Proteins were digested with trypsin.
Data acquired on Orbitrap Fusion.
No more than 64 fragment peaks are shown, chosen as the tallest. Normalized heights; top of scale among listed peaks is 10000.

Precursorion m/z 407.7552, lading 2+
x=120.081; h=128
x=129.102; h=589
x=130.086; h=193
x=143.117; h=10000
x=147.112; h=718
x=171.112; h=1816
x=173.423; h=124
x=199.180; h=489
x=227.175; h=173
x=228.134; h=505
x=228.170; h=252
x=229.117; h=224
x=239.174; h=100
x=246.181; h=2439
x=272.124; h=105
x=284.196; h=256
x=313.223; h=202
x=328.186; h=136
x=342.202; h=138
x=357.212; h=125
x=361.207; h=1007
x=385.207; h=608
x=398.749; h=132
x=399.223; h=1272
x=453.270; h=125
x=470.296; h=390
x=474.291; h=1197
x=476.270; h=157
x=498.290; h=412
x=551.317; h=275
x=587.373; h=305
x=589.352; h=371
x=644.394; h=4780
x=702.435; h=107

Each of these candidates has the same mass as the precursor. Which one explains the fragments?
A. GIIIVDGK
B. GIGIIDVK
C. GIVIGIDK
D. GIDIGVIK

GIGIIDVK, option B.

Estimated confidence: firm
Ions assigned: [(147.112, "y1"), (246.181, "y2"), (361.207, "y3"), (474.291, "y4"), (587.373, "y5"), (644.394, "y6"), (171.112, "b2"), (228.134, "b3"), (129.102, "y1-H2O"), (130.086, "y1-NH3"), (228.170, "y2-H2O"), (551.317, "b6-H2O"), (143.117, "a2"), (398.749, "p-H2O++"), (199.180, "internal-II-CO"), (227.175, "internal-II"), (229.117, "internal-ID"), (284.196, "internal-IGI"), (328.186, "internal-IDV"), (342.202, "internal-IID"), (399.223, "internal-GIID")]